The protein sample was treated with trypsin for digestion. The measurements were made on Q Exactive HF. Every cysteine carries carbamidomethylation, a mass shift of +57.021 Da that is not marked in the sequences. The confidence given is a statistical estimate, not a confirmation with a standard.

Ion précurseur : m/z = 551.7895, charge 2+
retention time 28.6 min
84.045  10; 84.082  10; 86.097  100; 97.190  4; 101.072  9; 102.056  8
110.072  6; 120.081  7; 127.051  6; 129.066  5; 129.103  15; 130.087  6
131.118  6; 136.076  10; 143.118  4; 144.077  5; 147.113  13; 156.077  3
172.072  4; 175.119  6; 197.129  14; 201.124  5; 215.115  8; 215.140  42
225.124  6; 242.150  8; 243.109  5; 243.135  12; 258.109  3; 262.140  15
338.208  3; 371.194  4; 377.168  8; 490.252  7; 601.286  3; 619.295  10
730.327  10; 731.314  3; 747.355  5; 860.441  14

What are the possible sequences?
EILQELDDK (99%)

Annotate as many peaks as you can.
imm E-H2O	84.045
imm K-NH3	84.082
imm L/I	86.097
imm Q	101.072
a1	102.056
y1-H2O	129.103
y1-NH3	130.087
y1	147.113
a2	215.140
b2-H2O	225.124
int(LQ)	242.150
b2	243.135
int(QE)	258.109
y2	262.140
b3-H2O	338.208
int(LQE)	371.194
y3	377.168
y4	490.252
y5-H2O	601.286
y5	619.295
y6-NH3	730.327
y6	747.355
y7	860.441

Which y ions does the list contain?
y1, y2, y3, y4, y5, y6 and y7.

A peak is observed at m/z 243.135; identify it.
The peak at m/z 243.135 is b2: the first 2 residues (EI), charge 1+.

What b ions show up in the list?
b2.

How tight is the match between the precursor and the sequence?
The calculated value is m/z 551.7850, and the resulting error is +8.2 ppm.